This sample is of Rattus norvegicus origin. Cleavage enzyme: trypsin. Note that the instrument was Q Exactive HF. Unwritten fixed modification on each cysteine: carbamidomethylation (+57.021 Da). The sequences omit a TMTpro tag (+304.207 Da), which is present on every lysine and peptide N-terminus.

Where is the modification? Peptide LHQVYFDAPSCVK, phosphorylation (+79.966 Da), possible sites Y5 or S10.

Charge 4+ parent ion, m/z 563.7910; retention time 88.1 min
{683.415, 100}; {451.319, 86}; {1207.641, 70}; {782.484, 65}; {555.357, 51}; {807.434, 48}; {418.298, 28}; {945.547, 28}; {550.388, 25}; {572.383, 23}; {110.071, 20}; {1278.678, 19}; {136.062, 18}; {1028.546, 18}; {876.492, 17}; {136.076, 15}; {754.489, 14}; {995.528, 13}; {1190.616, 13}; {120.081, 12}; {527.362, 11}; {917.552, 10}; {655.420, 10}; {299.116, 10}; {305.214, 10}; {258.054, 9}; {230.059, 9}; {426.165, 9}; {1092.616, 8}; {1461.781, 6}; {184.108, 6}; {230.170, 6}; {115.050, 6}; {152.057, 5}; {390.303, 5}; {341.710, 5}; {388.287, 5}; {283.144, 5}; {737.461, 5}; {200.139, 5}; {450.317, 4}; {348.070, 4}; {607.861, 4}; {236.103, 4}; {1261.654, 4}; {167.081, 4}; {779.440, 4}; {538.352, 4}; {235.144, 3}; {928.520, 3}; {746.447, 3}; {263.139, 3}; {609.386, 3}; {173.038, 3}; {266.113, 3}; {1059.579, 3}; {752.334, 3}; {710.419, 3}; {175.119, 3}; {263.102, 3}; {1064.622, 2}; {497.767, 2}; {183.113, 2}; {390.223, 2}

Supporting ion data: b5 at 945.547, b7 at 1207.641 and b8 at 1278.678. Fit: S10, not Y5. S10 carries the modification: LHQVYFDAPS(ph)CVK.

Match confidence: firm
Labelled peaks: 110.071 is imm H; 120.081 is imm F; 136.076 is imm Y; 235.144 is internal VY-CO; 263.102 is internal FD; 263.139 is internal VY; 305.214 is cleaved tag; 390.223 is y4-H3PO4++; 390.303 is a1; 418.298 is b1; 426.165 is internal YFD; 451.319 is y1; 527.362 is a2; 550.388 is y2; 555.357 is b2; 655.420 is a3; 683.415 is b3; 710.419 is y3; 754.489 is a4; 779.440 is y4-H3PO4; 782.484 is b4; 876.492 is y5-H3PO4; 917.552 is a5; 928.520 is b5-NH3; 945.547 is b5; 1064.622 is a6; 1092.616 is b6; 1190.616 is b7-NH3; 1207.641 is b7; 1261.654 is b8-NH3; 1278.678 is b8